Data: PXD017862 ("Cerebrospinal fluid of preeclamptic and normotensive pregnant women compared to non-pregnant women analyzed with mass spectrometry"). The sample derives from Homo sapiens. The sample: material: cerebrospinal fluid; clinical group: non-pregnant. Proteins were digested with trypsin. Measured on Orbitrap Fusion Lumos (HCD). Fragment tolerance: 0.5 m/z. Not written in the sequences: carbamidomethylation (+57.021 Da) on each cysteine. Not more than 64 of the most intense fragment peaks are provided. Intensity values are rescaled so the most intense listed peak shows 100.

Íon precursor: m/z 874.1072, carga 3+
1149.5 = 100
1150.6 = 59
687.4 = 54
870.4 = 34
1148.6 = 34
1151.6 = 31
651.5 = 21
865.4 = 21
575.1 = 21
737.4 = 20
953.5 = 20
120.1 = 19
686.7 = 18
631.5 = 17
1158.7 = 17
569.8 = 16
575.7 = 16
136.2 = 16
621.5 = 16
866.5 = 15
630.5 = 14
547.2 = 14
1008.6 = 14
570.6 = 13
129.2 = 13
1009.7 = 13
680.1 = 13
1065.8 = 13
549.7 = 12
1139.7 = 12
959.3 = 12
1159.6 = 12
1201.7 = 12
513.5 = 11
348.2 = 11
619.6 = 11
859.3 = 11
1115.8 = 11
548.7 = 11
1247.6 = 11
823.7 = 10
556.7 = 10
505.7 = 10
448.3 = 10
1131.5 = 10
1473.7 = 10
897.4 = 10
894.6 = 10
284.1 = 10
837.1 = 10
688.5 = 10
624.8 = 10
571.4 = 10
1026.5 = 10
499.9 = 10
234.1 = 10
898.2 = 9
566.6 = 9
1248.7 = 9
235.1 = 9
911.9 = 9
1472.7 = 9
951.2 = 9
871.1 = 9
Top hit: RKAFCSFQ[+0.9840]IYAVPWQGTMTLSK (prob. 85%)
Modifications: deamidation on Q8 | Precursor mass error: +0.8 ppm | Backbone bonds with an ion: 9 of 21 | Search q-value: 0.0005 | Species: Homo sapiens | Neutral mass: 2619.300 Da
Ions assigned:
immonium F: 120.1
a_1 or y_1-H2O: 129.2
immonium Y: 136.2
y_2: 234.1
y_4: 448.3
y_11²⁺: 624.8
b_11²⁺: 687.4
y_7: 737.4
y_8: 865.4
b_7: 897.4
b_8: 1026.5
y_10-NH3: 1131.5
b_9: 1139.7
y_10: 1148.6
y_11: 1247.6
y_11+i: 1248.7
b_12: 1472.7
b_12+i: 1473.7